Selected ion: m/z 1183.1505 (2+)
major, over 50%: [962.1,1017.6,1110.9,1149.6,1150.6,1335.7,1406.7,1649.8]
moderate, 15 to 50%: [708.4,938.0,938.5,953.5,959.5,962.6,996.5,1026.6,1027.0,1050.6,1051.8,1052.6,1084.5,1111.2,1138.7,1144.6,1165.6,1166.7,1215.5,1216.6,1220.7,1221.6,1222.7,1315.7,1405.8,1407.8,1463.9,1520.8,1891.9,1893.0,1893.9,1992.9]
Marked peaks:
m/z 959.5: y10+
m/z 1144.6: y12+
m/z 1215.5: y13+
m/z 1026.6: y20++
m/z 1050.6: b9+
m/z 1149.6: b10+
m/z 1220.7: b11+
m/z 1405.8: b13+
m/z 1891.9: b19+
m/z 996.5: b20++
m/z 1052.6: b21++
m/z 1893.0: b19+ isotope
Candidate: AIEEPLRQIVANAGGEGSVVLNK with an M+1 precursor
Reliability: 90%
Mods: none; Formula: C102H174N30O34; Matched intensity: 27%; Cleavages seen: 8 of 22; Order not shown by the fragments: A1-E3, E4-I9, N12-A13, G14-V19, N22-K23

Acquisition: The protease used was trypsin. Instrument of acquisition: LTQ Orbitrap Elite. Fragment masses are of low resolution, good to about 0.5 m/z.